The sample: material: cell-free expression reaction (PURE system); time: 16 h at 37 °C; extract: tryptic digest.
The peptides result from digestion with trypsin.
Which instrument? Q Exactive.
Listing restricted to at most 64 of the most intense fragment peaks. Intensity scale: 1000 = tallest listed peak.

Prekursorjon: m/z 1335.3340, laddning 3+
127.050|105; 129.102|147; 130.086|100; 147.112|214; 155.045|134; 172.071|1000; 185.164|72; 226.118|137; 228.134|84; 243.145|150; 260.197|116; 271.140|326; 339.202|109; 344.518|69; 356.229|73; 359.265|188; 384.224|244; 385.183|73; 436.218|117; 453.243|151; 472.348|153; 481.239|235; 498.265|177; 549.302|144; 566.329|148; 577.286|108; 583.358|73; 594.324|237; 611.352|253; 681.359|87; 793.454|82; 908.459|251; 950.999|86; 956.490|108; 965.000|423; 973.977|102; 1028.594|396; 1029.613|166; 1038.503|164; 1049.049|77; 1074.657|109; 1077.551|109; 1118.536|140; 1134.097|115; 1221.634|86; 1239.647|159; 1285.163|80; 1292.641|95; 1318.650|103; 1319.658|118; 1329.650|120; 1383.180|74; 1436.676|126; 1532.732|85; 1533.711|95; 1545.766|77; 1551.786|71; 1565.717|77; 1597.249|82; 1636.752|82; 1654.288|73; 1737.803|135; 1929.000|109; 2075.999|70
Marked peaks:
147.112	y1
260.197	y2
359.265	y3
472.348	y4
1028.594	y9
1436.676	y10
1565.717	y11
1636.752	y12
1737.803	y13
2075.999	y17
1038.503	y17++
1383.180	y23++
1597.249	y27++
172.071	b2
271.140	b3
384.224	b4
498.265	b5
611.352	b6
1239.647	b12
908.459	b17++
1929.000	b18
965.000	b18++
1049.049	b20++
1077.551	b21++
1134.097	b22++
129.102	y1-H2O
130.086	y1-NH3
155.045	b2-NH3
481.239	b5-NH3
594.324	b6-NH3
681.359	b7-NH3
793.454	b8-H2O
1221.634	b12-H2O
956.490	b18-NH3++
243.145	a3
356.229	a4
583.358	a6
1329.650	parent-NH3+++
226.118	internal PAG
228.134	internal IN
339.202	internal QLP
Top candidate: GNVINLSLGFSHPVDHQLPAGITAEC[Glutathione]PTQTEIVLK (90%)
Elemental formula: C174H279N47O57S2; Mass error: -0.4 ppm; Protein: Large ribosomal subunit protein uL6 (rplF, P0AG57); Residues: 100-134; Neutral mass: 4002.980 Da